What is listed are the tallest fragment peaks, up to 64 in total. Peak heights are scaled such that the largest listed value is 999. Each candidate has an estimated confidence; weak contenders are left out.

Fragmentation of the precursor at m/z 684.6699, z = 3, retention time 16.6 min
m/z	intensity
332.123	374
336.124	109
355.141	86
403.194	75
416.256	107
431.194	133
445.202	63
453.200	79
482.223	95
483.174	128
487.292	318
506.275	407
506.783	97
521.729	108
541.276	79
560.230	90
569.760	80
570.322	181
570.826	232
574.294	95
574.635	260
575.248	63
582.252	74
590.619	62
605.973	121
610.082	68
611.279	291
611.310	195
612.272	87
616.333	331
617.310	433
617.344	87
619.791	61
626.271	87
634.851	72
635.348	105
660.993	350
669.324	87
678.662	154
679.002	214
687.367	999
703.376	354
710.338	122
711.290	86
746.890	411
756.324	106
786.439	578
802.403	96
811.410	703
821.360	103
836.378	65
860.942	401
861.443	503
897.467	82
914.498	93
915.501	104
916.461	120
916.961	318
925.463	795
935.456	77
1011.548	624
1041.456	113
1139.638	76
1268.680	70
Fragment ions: 332.123 (b3); 403.194 (a4); 416.256 (y3); 431.194 (b4); 487.292 (y4); 506.275 (y9^2); 560.230 (b5); 569.760 (b10^2); 570.322 (y10^2); 570.826 (y10^2 13C); 574.294 (y15^3); 616.333 (y5); 617.310 (y16^3); 634.851 (y11^2); 635.348 (y11^2 13C); 660.993 (y17^3); 678.662 (prec-H2O^3); 679.002 (prec-NH3^3); 687.367 (y6); 703.376 (y12^2); 746.890 (y13^2); 786.439 (y7); 802.403 (y14-H2O^2); 811.410 (y14^2); 860.942 (y15^2); 861.443 (y15^2 13C); 897.467 (y8-NH3); 914.498 (y8); 915.501 (y8 13C); 916.461 (y16-H2O^2); 916.961 (y16-NH3^2); 925.463 (y16^2); 1011.548 (y9); 1041.456 (b9); 1139.638 (y10); 1268.680 (y11)
Proposed peptide: AMEVESHEKPQVAEALQR, confident
Mods: none | Calculated monoisotopic mass: 2051.0106 Da | Precursor error: -11.1 ppm | Intensity explained: 78% | Backbone bonds with an ion: 15 of 17 | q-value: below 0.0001 | Measured neutral mass: 2050.988 Da | Order not fixed by the main ion series: L16-R18

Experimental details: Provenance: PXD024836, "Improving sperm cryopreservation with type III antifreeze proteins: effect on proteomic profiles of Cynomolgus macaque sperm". Recorded for this sample: organism: Macaca fascicularis; material: sperm. The digest was prepared with trypsin. What were the spectra measured on? timsTOF Pro.